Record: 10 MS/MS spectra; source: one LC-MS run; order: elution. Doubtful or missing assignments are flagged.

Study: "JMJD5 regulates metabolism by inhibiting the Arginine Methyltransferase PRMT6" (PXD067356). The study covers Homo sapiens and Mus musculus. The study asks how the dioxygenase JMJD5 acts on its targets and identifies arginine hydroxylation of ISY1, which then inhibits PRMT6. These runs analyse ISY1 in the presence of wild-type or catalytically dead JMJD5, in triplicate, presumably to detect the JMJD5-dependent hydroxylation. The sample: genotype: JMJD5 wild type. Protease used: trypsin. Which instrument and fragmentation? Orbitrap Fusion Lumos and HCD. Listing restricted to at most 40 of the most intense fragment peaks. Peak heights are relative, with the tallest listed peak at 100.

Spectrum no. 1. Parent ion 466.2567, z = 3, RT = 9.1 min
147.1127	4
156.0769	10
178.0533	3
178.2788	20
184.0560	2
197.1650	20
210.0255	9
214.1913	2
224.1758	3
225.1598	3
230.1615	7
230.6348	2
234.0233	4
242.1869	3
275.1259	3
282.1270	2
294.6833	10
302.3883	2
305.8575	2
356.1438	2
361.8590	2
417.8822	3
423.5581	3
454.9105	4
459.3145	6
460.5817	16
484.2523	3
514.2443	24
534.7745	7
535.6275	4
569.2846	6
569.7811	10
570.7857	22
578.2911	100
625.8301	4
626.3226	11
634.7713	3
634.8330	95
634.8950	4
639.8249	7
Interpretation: KISTSYEERRK
Chance of being right: 99%
Other contenders: none
Labelled peaks: 578.2911 y9(2+) | 634.8330 y10(2+) | 460.5817 precursor-17(3+) | 626.3226 y10-17(2+) | 569.7811 y9-17(2+) | 294.6833 y4(2+) | 230.1615 y3(2+) | 534.7745 y8(2+) | 459.3145 y3 | 569.2846 y9-18(2+) | 625.8301 b10(2+) | 147.1127 y1 | 225.1598 b2-17 | 484.2523 y7(2+) | 242.1869 b2 | 423.5581 y10(3+) | 224.1758 b2-18 | 214.1913 a2

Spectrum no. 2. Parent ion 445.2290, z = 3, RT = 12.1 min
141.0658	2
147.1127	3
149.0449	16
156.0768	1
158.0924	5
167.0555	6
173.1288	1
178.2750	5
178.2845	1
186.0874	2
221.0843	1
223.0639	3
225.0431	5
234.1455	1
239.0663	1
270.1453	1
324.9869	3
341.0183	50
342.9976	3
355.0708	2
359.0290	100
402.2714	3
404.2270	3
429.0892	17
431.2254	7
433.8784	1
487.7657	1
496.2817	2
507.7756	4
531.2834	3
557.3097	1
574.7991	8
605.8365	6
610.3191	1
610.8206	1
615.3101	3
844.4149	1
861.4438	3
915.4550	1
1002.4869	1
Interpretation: NASSIPRSESASK
Chance of being right: 90%
Other contenders: none
Labelled peaks: 574.7991 y11(2+) | 431.2254 y8(2+) | 158.0924 a2 | 531.2834 y10(2+) | 861.4438 y8 | 147.1127 y1 | 186.0874 b2 | 234.1455 y2 | 610.8206 y12(2+) iso1 | 844.4149 y8-17 | 487.7657 y9(2+) | 610.3191 y12(2+)

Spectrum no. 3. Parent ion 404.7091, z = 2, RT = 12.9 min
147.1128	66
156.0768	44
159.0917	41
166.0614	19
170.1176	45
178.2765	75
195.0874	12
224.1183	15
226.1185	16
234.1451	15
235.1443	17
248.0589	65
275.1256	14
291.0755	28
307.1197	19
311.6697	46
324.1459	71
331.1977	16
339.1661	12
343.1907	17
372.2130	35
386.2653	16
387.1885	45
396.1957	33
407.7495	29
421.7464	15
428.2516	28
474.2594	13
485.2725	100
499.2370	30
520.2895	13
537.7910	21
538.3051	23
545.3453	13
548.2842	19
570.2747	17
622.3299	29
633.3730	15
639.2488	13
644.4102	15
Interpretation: WHGPPSK
Chance of being right: 99%
Other contenders: none
Labelled peaks: 485.2725 y5 | 324.1459 b2 | 147.1128 y1 | 311.6697 y6(2+) | 159.0917 W immonium | 396.1957 precursor-17(2+) | 622.3299 y6 | 428.2516 y4 | 331.1977 y3 | 234.1451 y2 | 339.1661 GPPS internal

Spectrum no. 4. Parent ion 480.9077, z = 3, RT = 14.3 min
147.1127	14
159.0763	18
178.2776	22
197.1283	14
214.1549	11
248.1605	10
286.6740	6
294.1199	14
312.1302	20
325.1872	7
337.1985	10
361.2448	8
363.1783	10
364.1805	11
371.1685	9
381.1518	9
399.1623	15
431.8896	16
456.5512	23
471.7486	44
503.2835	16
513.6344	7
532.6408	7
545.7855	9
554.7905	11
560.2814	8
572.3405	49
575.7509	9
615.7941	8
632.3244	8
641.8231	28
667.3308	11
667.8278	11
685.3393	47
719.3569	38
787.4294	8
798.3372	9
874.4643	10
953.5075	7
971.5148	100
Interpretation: ASSSHPSSQPNLTK
Chance of being right: 99%
Other contenders: none
Labelled peaks: 971.5148 y9 | 572.3405 y5 | 685.3393 y13(2+) | 641.8231 y12(2+) | 312.1302 SSH internal | 159.0763 b2 | 399.1623 SSSH internal | 294.1199 SSH-18 internal | 147.1127 y1 | 554.7905 y10(2+) | 248.1605 y2 | 874.4643 y8 | 545.7855 y10-18(2+) | 361.2448 y3 | 787.4294 y7 | 953.5075 y9-18 | 325.1872 PNL internal | 286.6740 y5(2+)

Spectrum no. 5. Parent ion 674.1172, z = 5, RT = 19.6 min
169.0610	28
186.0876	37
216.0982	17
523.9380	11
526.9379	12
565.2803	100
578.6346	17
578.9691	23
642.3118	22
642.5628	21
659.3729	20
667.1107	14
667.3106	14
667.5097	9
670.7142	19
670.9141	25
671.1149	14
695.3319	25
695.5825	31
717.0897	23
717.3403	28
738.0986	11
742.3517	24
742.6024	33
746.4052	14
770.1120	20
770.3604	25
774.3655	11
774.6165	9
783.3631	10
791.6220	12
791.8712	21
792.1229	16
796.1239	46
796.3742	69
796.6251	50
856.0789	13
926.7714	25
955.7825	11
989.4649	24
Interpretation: GQSQTSPDHRSDTSSPEVRQSHSESPSLQSK
Chance of being right: 90%
Other contenders: none
Labelled peaks: 186.0876 b2 | 169.0610 b2-17 | 670.9141 precursor-17(5+) iso1 | 926.7714 y25(3+) | 989.4649 y27(3+) | 659.3729 y6 | 670.7142 precursor-17(5+) | 671.1149 precursor-17(5+) iso2 | 746.4052 y7 | 856.0789 y23(3+) | 523.9380 y14(3+) | 955.7825 y26(3+)

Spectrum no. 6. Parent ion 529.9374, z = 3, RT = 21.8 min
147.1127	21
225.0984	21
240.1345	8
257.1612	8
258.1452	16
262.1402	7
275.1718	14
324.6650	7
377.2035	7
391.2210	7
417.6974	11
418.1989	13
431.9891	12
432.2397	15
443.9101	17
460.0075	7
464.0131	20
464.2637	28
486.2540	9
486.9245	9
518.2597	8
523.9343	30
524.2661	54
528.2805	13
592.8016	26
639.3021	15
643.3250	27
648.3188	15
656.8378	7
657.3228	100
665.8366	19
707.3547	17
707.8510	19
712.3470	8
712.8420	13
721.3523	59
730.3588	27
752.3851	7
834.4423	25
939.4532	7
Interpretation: EEERLRLEEEQK
Chance of being right: 90%
Other contenders: none
Labelled peaks: 657.3228 b5 | 721.3523 b11(2+) | 524.2661 precursor-17(3+) | 523.9343 precursor-18(3+) | 592.8016 b9(2+) | 147.1127 y1 | 443.9101 y10(3+) | 258.1452 y2-17 | 648.3188 b10-18(2+) | 275.1718 y2 | 712.8420 b11-17(2+) | 528.2805 b8(2+) | 486.9245 y11(3+) | 257.1612 y2-18 | 712.3470 b11-18(2+)

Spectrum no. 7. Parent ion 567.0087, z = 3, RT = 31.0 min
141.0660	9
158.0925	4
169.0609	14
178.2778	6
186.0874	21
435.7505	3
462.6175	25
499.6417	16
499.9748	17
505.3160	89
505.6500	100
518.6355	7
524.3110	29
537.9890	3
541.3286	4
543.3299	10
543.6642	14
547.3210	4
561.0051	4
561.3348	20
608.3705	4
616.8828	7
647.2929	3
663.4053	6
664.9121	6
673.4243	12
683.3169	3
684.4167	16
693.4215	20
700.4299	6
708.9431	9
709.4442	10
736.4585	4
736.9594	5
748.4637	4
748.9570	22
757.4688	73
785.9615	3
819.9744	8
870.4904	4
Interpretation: ANPALYVLRERIRK
Chance of being right: 90%
Other contenders: none
Labelled peaks: 505.6500 y12(3+) iso1 | 505.3160 y12(3+) | 757.4688 y12(2+) | 748.9570 y12-17(2+) | 186.0874 b2 | 561.3348 precursor-17(3+) | 684.4167 y5-17 | 169.0609 b2-17 | 543.6642 y13(3+) iso1 | 673.4243 y10(2+) | 709.4442 y11(2+) iso1 | 543.3299 y13(3+) | 708.9431 y11(2+) | 616.8828 y9(2+) | 664.9121 y10-17(2+) | 700.4299 y11-17(2+) | 748.4637 y12-18(2+) | 561.0051 precursor-18(3+) | 608.3705 y9-17(2+) | 158.0925 a2

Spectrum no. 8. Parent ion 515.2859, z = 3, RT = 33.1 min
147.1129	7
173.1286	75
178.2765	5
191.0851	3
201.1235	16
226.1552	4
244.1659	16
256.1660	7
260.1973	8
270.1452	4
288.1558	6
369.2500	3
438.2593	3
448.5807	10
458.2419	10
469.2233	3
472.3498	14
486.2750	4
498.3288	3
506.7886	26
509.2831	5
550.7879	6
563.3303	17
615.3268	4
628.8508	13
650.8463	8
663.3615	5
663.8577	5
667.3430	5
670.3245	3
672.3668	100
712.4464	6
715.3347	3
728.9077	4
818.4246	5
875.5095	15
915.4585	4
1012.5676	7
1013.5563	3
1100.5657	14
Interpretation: SLSMLHYIRGAAPK
Chance of being right: 70%
Other contenders: SLSMLHYLRGAAPK (confidence 30%)
Mass alone cannot separate the I and L versions.
Labelled peaks, assuming the first: 672.3668 y12(2+) | 173.1286 a2 | 506.7886 y9(2+) | 563.3303 y10(2+) | 244.1659 y2 | 201.1235 b2 | 875.5095 y8 | 628.8508 y11(2+) | 448.5807 y12(3+) | 650.8463 b12(2+) | 1012.5676 y9 | 147.1129 y1 | 288.1558 b3 | 712.4464 y7 | 663.8577 y12-17(2+) | 509.2831 precursor-18(3+) | 663.3615 y12-18(2+) | 226.1552 y2-18 | 270.1452 b3-18 | 486.2750 y13(3+) | 615.3268 b11(2+) | 728.9077 y13(2+) | 469.2233 SMLH internal | 438.2593 y8(2+)

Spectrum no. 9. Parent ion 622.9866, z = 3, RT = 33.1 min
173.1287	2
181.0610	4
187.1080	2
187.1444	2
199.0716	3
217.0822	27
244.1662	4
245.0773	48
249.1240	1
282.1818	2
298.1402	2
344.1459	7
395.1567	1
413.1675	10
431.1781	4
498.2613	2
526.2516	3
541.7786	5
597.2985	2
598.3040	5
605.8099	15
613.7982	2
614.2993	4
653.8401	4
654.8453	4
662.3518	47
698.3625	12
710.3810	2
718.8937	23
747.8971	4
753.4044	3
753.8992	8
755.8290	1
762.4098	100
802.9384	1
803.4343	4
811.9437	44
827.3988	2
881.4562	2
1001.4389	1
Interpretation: DEVSIIQSMGYRNRAK
Chance of being right: 90%
Other contenders: none
Labelled peaks: 762.4098 y13(2+) | 245.0773 b2 | 662.3518 y11(2+) | 811.9437 y14(2+) | 217.0822 a2 | 718.8937 y12(2+) | 605.8099 y10(2+) | 413.1675 b4-18 | 753.8992 y13-17(2+) | 344.1459 b3 | 541.7786 y9(2+) | 431.1781 b4 | 803.4343 y14-17(2+) | 653.8401 y11-17(2+) | 526.2516 b5-18 | 753.4044 y13-18(2+) | 187.1080 VS internal | 597.2985 y10-17(2+) | 710.3810 y12-17(2+) | 498.2613 y8(2+) | 802.9384 y14-18(2+)

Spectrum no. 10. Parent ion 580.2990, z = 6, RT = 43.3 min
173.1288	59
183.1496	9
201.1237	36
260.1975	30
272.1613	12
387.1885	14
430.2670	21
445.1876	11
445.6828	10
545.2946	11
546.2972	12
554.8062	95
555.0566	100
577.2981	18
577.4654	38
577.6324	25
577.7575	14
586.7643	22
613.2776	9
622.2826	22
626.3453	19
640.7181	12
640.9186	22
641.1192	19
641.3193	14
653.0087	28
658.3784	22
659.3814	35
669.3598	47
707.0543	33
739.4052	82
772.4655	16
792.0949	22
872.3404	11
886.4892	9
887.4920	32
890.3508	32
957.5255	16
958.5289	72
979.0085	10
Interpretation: QGMSMRESPVSAPLEGLIC[Carbamidomethyl]RALPRGSPHSDLK
Chance of being right: 60%
Other contenders: other (confidence 40%)
Labelled peaks: 739.4052 y20(3+) | 669.3598 y18(3+) | 577.4654 precursor-17(6+) | 707.0543 y19(3+) | 890.3508 b8-17 | 260.1975 y2 | 577.6324 precursor-17(6+) iso1 | 792.0949 y22(3+) | 586.7643 b11-18(2+) | 622.2826 b12-18(2+) | 626.3453 y17(3+) | 577.2981 precursor-18(6+) | 445.1876 b8-18(2+) | 445.6828 b8-17(2+)
Apparently also in the isolation window: SLADILDPSVK [z=2] - 201.1237 b2 | 272.1613 b3 | 387.1885 b4 | 430.2670 y4 | 545.2946 y5 | 658.3784 y6 | 886.4892 y8 | 957.5255 y9